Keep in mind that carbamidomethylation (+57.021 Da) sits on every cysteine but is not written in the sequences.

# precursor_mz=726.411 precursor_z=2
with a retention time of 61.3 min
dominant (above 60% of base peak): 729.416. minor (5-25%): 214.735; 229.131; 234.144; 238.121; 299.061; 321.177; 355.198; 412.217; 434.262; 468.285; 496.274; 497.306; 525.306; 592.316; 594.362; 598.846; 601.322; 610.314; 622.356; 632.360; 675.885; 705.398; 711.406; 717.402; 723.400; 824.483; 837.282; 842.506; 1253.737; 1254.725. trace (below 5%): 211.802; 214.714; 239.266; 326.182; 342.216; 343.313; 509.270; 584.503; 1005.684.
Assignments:
234.14,y2 +SK
321.18,y3 +S
434.26,y4 +L
632.36,y6 +PT
729.42,y7 +P
842.51,y8 +L
598.85,y11^2 +PGK(lac)
675.89,y13^2 +PG
610.31,b6
723.40,b7 +L
711.41,y7-H2O
824.48,y8-H2O
238.12,b3-H2O
592.32,b6-H2O
705.40,b7-H2O
601.32,b12-NH3^2
717.40,precursor-H2O^2
355.20,int. PGK(lac)
412.22,int. GPGK(lac)
496.27,int. PPTLS
509.27,int. PGPGK(lac)
622.36,int. PGPGK(lac)L
Candidate: TPGPGK(lac)LPPTLSSK
ID confidence: high
Mods: lactylation on K6; Chemical formula: C65H110N16O21; Monoisotopic mass: 1450.8031 Da; Backbone bonds with an ion: 8 of 13; Species: Homo sapiens; Observed mass: 1450.807 Da

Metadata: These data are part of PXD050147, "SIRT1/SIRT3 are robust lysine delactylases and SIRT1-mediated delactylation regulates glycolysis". Species: Homo sapiens. Sample details: strain: HepG2; material: cells; health: hepatoblastoma; genotype: wild type; extract: lysine lactylation peptide enrichment (pan anti-Kla). The digest was prepared with trypsin. Precursors were fragmented using HCD; instrument: Q Exactive HF.